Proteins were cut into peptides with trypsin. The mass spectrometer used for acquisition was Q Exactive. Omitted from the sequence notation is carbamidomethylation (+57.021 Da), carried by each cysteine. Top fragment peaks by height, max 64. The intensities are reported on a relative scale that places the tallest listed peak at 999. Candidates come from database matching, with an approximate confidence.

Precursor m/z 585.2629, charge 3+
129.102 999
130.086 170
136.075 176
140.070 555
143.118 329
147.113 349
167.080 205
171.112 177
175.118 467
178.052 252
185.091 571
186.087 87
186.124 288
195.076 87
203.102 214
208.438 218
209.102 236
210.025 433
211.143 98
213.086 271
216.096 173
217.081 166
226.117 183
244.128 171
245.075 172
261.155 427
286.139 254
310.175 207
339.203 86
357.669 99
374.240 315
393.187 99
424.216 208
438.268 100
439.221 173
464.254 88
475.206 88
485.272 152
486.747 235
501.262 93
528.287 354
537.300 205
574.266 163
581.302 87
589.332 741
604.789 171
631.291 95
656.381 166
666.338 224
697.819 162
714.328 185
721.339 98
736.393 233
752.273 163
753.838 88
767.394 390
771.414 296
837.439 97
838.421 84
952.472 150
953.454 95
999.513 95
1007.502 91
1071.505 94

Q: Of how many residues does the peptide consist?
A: 15 residues long.

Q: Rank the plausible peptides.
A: ETEDAHSM[Oxidation]TFSQLNK, firm

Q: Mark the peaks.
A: 129.102 y1-H2O | 589.332 y5 | 261.155 y2 | 147.113 y1 | 374.240 y3 | 213.086 b2-H2O | 736.393 y6 | 203.102 a2 | 604.789 y10++ | 244.128 y2-NH3 | 130.086 y1-NH3 | 752.273 b7-H2O | 697.819 y12++ | 485.272 y4-NH3 | 837.439 y7 | 631.291 y11-H2O++ | 1071.505 y9 | 753.838 y13-NH3++
Looks chimeric with: AHHEVGTAGQTEINYK/3 at m/z 585.62, with 209.102 b2 | 310.175 y2 | 424.216 y3 | 475.206 b4 | 537.300 y4 | 767.394 y6 | 952.472 y8